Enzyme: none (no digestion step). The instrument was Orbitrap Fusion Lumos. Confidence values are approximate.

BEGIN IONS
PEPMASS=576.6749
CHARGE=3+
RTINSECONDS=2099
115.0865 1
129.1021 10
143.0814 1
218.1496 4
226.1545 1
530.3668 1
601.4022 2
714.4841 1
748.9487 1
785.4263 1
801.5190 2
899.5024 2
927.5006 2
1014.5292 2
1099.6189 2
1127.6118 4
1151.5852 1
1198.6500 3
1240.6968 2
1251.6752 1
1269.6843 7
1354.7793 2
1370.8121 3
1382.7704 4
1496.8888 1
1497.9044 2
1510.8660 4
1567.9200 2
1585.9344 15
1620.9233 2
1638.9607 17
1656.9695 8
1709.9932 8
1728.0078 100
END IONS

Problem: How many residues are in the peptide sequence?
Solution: 17 residues in total.

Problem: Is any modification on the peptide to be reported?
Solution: No, nothing to report.

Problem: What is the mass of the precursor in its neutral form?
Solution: First m/z − 1.00728, then × 3: 1727.003 Da.

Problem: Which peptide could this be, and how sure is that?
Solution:
  AASKERNGLSLAALKKA [firm]

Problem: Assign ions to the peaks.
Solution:
mz,ion
218.1496,y2 +KA
530.3668,y5 +ALK
601.4022,y6 +A
714.4841,y7 +L
801.5190,y8 +S
1370.8121,y13
1585.9344,y15 +SK
1656.9695,y16 +A
143.0814,b2 +AA
927.5006,b9
1014.5292,b10 +S
1127.6118,b11 +L
1198.6500,b12 +A
1269.6843,b13 +A
1382.7704,b14 +L
1510.8660,b15 +K
1638.9607,b16 +K
1567.9200,y15-H2O
1251.6752,b13-H2O
115.0865,a2
899.5024,a9
1099.6189,a11
1354.7793,a14
1728.0078,prec

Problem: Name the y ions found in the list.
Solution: y2, y5, y6, y7, y8, y13, y15 and y16.

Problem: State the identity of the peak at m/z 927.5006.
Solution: m/z 927.5006 corresponds to b9, i.e. the first 9 residues (AASKERNGL), charge 1+.

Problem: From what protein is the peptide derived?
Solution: Histone H1.5 (H1-5, P16401), residues 52 to 68.